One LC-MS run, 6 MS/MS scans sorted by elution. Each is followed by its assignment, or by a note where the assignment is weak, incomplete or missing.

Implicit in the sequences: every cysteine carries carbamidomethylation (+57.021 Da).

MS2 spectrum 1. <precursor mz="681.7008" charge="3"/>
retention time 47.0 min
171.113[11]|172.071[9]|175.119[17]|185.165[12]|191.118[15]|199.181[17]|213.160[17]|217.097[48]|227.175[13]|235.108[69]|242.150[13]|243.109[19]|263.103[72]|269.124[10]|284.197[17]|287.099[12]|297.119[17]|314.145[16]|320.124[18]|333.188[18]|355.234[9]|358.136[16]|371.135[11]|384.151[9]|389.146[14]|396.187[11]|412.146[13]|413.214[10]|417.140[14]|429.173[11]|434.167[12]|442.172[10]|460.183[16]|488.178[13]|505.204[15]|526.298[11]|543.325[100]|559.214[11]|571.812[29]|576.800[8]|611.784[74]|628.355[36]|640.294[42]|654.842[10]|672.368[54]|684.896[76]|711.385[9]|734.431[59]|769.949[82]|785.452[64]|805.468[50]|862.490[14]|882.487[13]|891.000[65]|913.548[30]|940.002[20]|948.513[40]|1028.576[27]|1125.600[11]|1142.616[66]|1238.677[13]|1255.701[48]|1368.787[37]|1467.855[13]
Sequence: FDGNAAVLLNN[Deamidated]KLEPIGTR (0.98)
Formula: C90H147N25O29
Precursor mass error: +0.4 ppm
Matched intensity: 81%
Protein: Large ribosomal subunit protein uL14 (rplN, Q0K629)
Location: 79-97
Peak annotations: y(5) = 543.325, y(14)^2 = 769.949, y(12)^2 = 684.896, b(2) = 263.103, a(2) = 235.108, y(10) = 1142.616, y(17)^2 = 891.000, y(7) = 785.452, y(13)^2 = 734.431, y(6) = 672.368, y(15)^2 = 805.468, y(11) = 1255.701, y(18)^2 = 948.513, y(12) = 1368.787, y(11)^2 = 628.355, y(8) = 913.548, y(10)^2 = 571.812, y(9) = 1028.576, y(18)-17^2 = 940.002, int(GNA) = 243.109, b(3) = 320.124, y(3) = 333.188, y(1) = 175.119, int(VL) = 213.160, int(LL-28) = 199.181, int(AVL) = 284.197, int(GNAA) = 314.145, int(DGNA) = 358.136, b(5) = 505.204, b(4)-17 = 417.140, y(16)^2 = 862.490, y(11)-17 = 1238.677, y(13) = 1467.855, int(LL) = 227.175, y(17)-17^2 = 882.487, b(5)-17 = 488.178, int(AAV) = 242.150, int(VL-28) = 185.165, int(DGN) = 287.099, b(4) = 434.167, b(6)-17 = 559.214, y(5)-17 = 526.298, y(10)-17 = 1125.600, int(AV) = 171.113, int(GN) = 172.071, int(AAVL) = 355.234

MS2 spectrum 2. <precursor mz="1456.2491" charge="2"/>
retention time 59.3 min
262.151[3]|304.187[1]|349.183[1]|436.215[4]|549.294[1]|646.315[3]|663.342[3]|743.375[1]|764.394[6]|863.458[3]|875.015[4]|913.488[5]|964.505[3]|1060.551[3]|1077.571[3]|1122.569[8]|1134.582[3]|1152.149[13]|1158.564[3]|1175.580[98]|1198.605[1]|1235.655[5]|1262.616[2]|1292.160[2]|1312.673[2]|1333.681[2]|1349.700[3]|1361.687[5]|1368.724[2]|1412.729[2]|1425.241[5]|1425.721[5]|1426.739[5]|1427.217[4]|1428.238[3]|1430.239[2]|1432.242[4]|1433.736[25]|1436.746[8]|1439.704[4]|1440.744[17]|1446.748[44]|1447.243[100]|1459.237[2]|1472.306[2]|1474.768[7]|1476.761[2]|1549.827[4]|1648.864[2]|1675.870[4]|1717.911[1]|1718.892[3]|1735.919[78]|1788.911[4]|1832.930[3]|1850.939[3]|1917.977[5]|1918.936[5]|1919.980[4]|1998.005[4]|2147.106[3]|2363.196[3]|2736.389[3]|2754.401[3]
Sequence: SSLGAVQNRFDSVISNLGTTVTNLSSSR picked at isotope +1 (0.99)
Formula: C121H204N38O45
Matched intensity: 78%
Protein: Flagellin (fliC, Q0JYN2)
Location: 364-391
Peak annotations: parent-17^2 = 1447.243, b(11) = 1175.580, y(17) = 1735.919, parent-18^2 = 1446.748, y(14) = 1436.746, y(11) = 1122.569, b(14) = 1474.768, y(7) = 764.394, b(9) = 913.488, b(13) = 1361.687, y(12) = 1235.655, y(15) = 1549.827, b(17) = 1788.911, y(4) = 436.215, b(16) = 1675.870, y(19) = 1998.005, y(13) = 1349.700, b(21) = 2147.106, y(20)^2 = 1077.571, y(6) = 663.342, b(10) = 1060.551, y(21)^2 = 1134.582, y(18)-18 = 1832.930, y(18) = 1850.939, y(8) = 863.458, y(17)-17 = 1718.892, b(27) = 2736.389, b(11)-17 = 1158.564, y(2) = 262.151, y(9) = 964.505, y(6)-17 = 646.315, y(16) = 1648.864, b(12) = 1262.616, a(13) = 1333.681, y(26)^2 = 1368.724, y(5) = 549.294, y(3) = 349.183, y(22)^2 = 1198.605, y(17)-18 = 1717.911

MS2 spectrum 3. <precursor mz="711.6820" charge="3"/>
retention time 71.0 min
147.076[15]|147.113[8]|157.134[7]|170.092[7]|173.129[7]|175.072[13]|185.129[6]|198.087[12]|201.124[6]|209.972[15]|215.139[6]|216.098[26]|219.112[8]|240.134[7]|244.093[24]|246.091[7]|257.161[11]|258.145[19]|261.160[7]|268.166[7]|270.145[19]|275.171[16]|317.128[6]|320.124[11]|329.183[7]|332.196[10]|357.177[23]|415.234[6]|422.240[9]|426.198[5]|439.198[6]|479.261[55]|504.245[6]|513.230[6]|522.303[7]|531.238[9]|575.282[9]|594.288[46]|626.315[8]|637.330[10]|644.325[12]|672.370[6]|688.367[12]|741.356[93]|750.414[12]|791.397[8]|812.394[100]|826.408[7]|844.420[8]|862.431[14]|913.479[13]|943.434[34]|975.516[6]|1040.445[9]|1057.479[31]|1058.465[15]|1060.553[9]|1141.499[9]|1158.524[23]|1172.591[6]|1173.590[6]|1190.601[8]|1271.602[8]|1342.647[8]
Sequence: SSLN[Deamidated]QLFALTNMAFDGFQK (0.90); alternatively SSLNQ[Deamidated]LFALTNMAFDGFQK (0.05)
Localization is not certain.
Formula: C96H145N23O30S
Precursor mass error: -0.3 ppm
Matched intensity: 85%
Protein: Phasin (PHA-granule associated protein) (phaP3, Q0K9Q2)
Location: 15-33
Peak annotations, assuming the first: y(7) = 812.394, y(6) = 741.356, y(4) = 479.261, y(5) = 594.288, y(8) = 943.434, y(9) = 1057.479, int(TN) = 216.098, int(N[Deamidated]Q) = 244.093, int(LN[Deamidated]Q) = 357.177, y(10) = 1158.524, b(3)-18 = 270.145, y(2)-17 = 258.145, y(2) = 275.171, a(2) = 147.076, b(8) = 862.431, b(2) = 175.072, b(6) = 644.325, int(TN-18) = 198.087, int(FDG) = 320.124, y(2)-18 = 257.161, int(LFA) = 332.196, y(3) = 422.240, b(5) = 531.238, y(9)-17 = 1040.445, y(10)-17 = 1141.499, b(8)-18 = 844.420, b(6)-18 = 626.315, int(FA) = 219.112, y(1) = 147.113, b(7) = 791.397, b(11) = 1190.601, y(12) = 1342.647, y(11) = 1271.602, int(LF) = 261.160, y(4)^2 = 240.134, int(NM) = 246.091, int(SL-28) = 173.129, int(AL-28) = 157.134, int(LTN) = 329.183, b(9) = 975.516, int(SL) = 201.124, b(11)-18 isotope = 1173.590, b(11)-18 = 1172.591, b(5)-18 = 513.230, int(N[Deamidated]QLF) = 504.245, int(NMA) = 317.128, int(LT) = 215.139, int(AL) = 185.129

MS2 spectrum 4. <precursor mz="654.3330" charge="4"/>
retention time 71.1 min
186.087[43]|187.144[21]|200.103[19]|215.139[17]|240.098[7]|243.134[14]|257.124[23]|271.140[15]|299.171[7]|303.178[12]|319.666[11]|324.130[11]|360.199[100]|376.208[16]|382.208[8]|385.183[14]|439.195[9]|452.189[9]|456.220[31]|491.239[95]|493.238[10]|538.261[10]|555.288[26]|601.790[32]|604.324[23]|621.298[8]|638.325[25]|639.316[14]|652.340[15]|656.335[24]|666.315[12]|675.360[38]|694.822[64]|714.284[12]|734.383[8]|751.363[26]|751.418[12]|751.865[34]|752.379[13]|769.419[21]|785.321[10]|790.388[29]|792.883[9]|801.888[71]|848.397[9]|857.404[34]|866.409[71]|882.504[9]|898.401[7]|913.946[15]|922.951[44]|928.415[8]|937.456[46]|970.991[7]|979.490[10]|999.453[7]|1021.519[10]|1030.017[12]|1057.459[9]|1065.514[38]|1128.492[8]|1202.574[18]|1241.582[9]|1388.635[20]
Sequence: NAAQAVTLLETIGEHQFDALMGGAR picked at isotope +1 (0.99)
Formula: C112H181N33O37S
Matched intensity: 85%
Protein: Sulfate adenylyltransferase subunit 2 (cysD, Q0K7E9)
Location: 131-155
Peak annotations: y(4) = 360.199, y(5) = 491.239, y(15)^2 = 801.888, y(16)^2 = 866.409, y(13)^2 = 694.822, y(9) = 937.456, y(17)^2 = 922.951, b(2) = 186.087, y(10) = 1065.514, y(7) = 675.360, y(16)-18^2 = 857.404, y(14)^2 isotope = 751.865, y(11)^2 = 601.790, b(5) = 456.220, y(8) = 790.388, y(14)^2 = 751.363, b(6) = 555.288, b(7)-18 = 638.325, b(7) = 656.335, b(3) = 257.124, y(6) = 604.324, int(TL-28) = 187.144, b(8) = 769.419, y(13) = 1388.635, int(AQ) = 200.103, y(11) = 1202.574, int(TL) = 215.139, int(AAQ) = 271.140, y(17)-18^2 = 913.946, b(4) = 385.183, int(LE) = 243.134, y(19)^2 = 1030.017, y(3) = 303.178, y(12)^2 = 666.315, int(GEH) = 324.130, b(6)-17 = 538.261, y(18)^2 = 979.490, int(GEHQ) = 452.189, y(15)-18^2 = 792.883, b(5)-17 = 439.195, b(9) = 882.504, int(QAV) = 299.171, b(3)-17 = 240.098

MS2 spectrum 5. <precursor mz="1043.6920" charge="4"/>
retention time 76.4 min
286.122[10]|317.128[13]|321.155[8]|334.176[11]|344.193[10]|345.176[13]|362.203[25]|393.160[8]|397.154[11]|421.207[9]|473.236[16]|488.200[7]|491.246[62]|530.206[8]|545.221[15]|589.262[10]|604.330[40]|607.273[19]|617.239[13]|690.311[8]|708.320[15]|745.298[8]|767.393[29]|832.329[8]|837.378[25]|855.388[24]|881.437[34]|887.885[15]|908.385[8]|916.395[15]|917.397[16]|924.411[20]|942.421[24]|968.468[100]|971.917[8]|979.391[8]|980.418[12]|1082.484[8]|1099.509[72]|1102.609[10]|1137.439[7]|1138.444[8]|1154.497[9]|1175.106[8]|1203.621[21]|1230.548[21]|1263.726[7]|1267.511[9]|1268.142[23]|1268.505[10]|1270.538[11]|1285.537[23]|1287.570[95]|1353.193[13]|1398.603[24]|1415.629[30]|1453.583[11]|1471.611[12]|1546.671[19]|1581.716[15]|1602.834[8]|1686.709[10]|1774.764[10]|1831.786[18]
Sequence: GLYSGETFSPDMWSQFMNMQGPMMQGMMSNYIEQSK picked at isotope +3 (0.98)
Formula: C179H266N44O57S7
Matched intensity: 82%
Protein: Polyhydroxyalkanoate synthesis repressor PhaR (phaR, Q0KBP6)
Location: 119-154
Peak annotations: y(8) = 968.468, y(11) = 1287.570, y(9) = 1099.509, y(4) = 491.246, y(5) = 604.330, y(7) = 881.437, y(12) = 1415.629, y(6) = 767.393, y(3) = 362.203, b(8)-18 = 837.378, b(9) = 942.421, y(12)-17 = 1398.603, b(8) = 855.388, b(12) = 1285.537, y(10) = 1230.548, b(9)-18 = 924.411, y(13) = 1546.671, b(6) = 607.273, y(16) = 1831.786, y(4)-18 = 473.236, y(16)^2 = 916.395, b(7) = 708.320, int(PMMQG) = 545.221, y(15)^2 = 887.885, int(PDMWS) = 617.239, int(MQG) = 317.128, y(3)-17 = 345.176, b(13) = 1471.611, y(17)^2 = 980.418, b(3) = 334.176, y(11)-17 = 1270.538, y(15) = 1774.764, b(15) = 1686.709, y(3)-18 = 344.193, b(6)-18 = 589.262, int(GPM) = 286.122, b(4) = 421.207, b(11) = 1154.497, int(PDMW) = 530.206, int(PDMWSQ) = 745.298, y(9)-17 = 1082.484, b(7)-18 = 690.311, int(FMN) = 393.160, y(17)-17^2 = 971.917, int(PMMQ) = 488.200

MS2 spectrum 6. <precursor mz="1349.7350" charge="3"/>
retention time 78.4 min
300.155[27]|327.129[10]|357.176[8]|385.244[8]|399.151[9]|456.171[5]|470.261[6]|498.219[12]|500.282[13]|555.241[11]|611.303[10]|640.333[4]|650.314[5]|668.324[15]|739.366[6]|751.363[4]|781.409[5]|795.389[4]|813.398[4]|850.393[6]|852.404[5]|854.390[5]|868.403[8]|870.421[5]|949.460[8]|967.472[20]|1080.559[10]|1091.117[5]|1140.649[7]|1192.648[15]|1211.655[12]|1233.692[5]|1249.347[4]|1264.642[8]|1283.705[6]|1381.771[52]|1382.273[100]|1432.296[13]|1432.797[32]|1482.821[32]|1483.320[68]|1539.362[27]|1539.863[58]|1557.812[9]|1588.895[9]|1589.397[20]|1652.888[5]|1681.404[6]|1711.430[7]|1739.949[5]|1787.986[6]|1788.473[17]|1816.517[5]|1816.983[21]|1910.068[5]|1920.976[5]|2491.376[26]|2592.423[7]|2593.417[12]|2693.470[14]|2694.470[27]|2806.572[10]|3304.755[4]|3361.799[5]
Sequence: IADIGPGDEVITTPVTWVATAN[Deamidated]VVLAVGARPVFVDIDPR picked at isotope +2 (0.55); alternatively IADIGPGDEVITTPVTWVATANVVLAVGARPVFVDIDPR picked at isotope +3 (0.30)
Either deamidation, or the instrument picked a heavier isotope.
Protein: DegT/DnrJ/EryC1/StrS aminotransferase family protein (H16_B1639, Q0K0Q0)
Location: 71-109
Peak annotations, assuming the first: y(26)^2 = 1382.273, y(28)^2 = 1483.320, y(29)^2 = 1539.863, y(27)^2 = 1432.797, b(3) = 300.155, y(35)^2 = 1816.983, y(30)^2 = 1589.397, b(10) = 967.472, y(34)^2 = 1788.473, y(4) = 500.282, int(PGDEV) = 498.219, int(GPGD) = 327.129, b(11) = 1080.559, int(PGDE) = 399.151, b(9) = 868.403, int(ADIG) = 357.176, b(10)-18 = 949.460, b(13)-18 = 1264.642, y(22)^2 = 1140.649, y(32)^2 = 1711.430, b(8) = 739.366, b(5) = 470.261, b(9)-18 = 850.393, y(23)^2 = 1233.692, y(33)^2 = 1739.949, y(21)^2 = 1091.117, y(36)^3 = 1249.347

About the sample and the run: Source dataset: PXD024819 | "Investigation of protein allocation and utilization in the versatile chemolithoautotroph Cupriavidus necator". Source species: Cupriavidus necator H16. Conditions of this sample: strain: H16 (DSM 428); genome: GCA_000009285.2; material: whole cells; setting: chemostat steady state; medium: minimal medium, ammonium limitation (fructose carbon source); dilution rate: 0.20 per hour. Protease used: trypsin. Data were collected with HCD fragmentation on Q Exactive HF.